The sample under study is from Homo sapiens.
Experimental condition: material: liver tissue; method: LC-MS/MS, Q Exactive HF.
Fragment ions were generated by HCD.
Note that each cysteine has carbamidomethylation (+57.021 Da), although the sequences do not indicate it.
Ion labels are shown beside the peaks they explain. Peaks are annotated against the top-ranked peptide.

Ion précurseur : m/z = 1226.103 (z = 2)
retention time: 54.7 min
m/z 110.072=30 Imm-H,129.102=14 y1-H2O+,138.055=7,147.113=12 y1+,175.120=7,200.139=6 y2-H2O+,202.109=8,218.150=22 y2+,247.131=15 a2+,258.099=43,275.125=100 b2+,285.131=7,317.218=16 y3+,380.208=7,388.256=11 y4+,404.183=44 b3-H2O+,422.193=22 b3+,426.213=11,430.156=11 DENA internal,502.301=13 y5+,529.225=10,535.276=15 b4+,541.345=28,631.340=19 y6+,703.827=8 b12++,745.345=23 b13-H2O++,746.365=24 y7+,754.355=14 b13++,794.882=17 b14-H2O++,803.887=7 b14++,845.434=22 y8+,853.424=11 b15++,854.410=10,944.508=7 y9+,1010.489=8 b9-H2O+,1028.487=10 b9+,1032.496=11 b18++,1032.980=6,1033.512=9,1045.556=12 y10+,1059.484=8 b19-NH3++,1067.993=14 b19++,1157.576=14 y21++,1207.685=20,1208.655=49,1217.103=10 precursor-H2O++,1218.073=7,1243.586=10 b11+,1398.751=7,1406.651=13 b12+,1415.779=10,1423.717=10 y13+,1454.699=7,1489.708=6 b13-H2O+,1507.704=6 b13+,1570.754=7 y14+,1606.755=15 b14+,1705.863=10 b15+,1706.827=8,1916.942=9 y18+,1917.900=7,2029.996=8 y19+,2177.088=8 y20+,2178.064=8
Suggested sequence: HHFLGTSTFSQYTVVDENAVAK, 0.99
Modified residues: none; Monoisotopic mass: 2450.1866 Da; Explained intensity: 71%; Organism: Homo sapiens; Neutral mass: 2450.191 Da; Residues the ladder does not order: G5-T8, S10-Q11